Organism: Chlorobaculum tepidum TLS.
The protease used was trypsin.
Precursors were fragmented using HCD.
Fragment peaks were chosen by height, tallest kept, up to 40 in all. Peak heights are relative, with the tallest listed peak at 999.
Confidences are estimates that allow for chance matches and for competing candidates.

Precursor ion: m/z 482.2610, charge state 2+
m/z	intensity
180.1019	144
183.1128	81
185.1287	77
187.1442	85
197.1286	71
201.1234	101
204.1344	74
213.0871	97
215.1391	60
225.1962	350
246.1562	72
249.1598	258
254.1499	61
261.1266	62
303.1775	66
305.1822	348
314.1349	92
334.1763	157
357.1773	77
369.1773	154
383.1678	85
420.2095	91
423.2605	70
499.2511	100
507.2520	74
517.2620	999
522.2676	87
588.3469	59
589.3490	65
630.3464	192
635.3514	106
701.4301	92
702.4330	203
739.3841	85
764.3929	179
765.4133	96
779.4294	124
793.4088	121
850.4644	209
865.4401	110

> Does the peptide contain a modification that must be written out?
The answer is no.

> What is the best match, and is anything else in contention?
GLYIPDTGK
Confidence: 99%
Lower-ranked matches: none in contention

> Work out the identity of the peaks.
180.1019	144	none
183.1128	81	none
185.1287	77	none
187.1442	85	none
197.1286	71	none
201.1234	101	none
204.1344	74	y2
213.0871	97	none
215.1391	60	none
225.1962	350	none
246.1562	72	none
249.1598	258	none
254.1499	61	none
261.1266	62	none
303.1775	66	none
305.1822	348	y3
314.1349	92	internal PDT
334.1763	157	b3
357.1773	77	none
369.1773	154	none
383.1678	85	none
420.2095	91	y4
423.2605	70	none
499.2511	100	y5-18
507.2520	74	none
517.2620	999	y5
522.2676	87	none
588.3469	59	none
589.3490	65	none
630.3464	192	y6
635.3514	106	none
701.4301	92	none
702.4330	203	none
739.3841	85	none
764.3929	179	none
765.4133	96	none
779.4294	124	none
793.4088	121	y7
850.4644	209	none
865.4401	110	none

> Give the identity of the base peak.
Identity of m/z 517.2620: y5 - the last 5 residues (PDTGK), charge 1+.

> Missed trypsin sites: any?
No missed cleavages.